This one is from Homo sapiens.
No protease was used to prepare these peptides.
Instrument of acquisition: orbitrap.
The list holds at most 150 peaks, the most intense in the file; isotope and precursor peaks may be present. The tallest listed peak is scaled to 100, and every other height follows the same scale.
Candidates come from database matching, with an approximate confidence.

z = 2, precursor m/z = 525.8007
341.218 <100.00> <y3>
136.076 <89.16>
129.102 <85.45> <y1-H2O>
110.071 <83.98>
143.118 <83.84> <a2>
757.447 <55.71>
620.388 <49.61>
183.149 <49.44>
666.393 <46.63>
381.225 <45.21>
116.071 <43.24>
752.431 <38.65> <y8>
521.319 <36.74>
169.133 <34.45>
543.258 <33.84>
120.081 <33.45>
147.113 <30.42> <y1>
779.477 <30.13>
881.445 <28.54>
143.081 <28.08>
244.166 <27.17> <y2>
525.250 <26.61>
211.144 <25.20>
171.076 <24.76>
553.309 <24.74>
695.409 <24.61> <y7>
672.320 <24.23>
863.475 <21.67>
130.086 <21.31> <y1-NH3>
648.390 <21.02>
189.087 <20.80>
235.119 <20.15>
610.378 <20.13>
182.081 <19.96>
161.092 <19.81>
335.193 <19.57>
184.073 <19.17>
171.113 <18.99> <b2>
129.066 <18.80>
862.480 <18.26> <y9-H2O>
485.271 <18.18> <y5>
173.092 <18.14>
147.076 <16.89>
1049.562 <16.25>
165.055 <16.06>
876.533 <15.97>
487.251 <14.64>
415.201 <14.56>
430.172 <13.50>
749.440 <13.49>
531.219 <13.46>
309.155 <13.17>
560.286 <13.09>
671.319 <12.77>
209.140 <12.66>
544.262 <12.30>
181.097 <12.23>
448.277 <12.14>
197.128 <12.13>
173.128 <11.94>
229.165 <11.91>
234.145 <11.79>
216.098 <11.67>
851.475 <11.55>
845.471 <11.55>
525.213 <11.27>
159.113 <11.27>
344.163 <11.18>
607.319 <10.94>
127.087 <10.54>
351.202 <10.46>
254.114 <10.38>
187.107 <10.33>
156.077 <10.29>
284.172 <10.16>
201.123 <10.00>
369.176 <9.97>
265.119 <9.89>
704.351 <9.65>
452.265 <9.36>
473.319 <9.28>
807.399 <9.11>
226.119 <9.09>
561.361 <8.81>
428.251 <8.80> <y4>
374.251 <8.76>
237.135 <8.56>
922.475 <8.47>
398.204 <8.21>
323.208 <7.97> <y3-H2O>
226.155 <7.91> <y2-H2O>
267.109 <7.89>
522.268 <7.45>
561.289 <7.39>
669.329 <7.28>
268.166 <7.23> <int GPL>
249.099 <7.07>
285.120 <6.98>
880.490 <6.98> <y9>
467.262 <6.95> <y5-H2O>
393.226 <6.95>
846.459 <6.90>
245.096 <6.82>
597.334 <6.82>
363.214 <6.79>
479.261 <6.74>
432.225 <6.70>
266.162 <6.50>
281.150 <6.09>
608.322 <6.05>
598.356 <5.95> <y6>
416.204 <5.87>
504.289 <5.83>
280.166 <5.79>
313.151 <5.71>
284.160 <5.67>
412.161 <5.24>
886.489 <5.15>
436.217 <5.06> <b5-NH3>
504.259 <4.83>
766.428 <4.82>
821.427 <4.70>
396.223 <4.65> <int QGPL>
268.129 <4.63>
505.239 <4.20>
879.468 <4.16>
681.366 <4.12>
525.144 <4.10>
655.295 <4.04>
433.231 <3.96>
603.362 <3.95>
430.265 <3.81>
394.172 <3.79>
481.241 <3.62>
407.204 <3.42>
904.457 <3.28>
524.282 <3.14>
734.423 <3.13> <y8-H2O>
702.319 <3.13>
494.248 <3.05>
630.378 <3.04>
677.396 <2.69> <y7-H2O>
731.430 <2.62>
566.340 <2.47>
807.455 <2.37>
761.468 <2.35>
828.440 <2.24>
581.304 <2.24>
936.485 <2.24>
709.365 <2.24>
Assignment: AVQGPLGSPPK - 99%
Formula: C47H79N13O14 | Calculated monoisotopic mass: 1049.5869 Da | Matched intensity: 23% | Bond coverage: 9 of 10 | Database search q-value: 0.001 | From protein: Plectin (PLEC, Q15149) | Position in protein: 118-128 | Organism: Homo sapiens | Observed mass: 1049.587 Da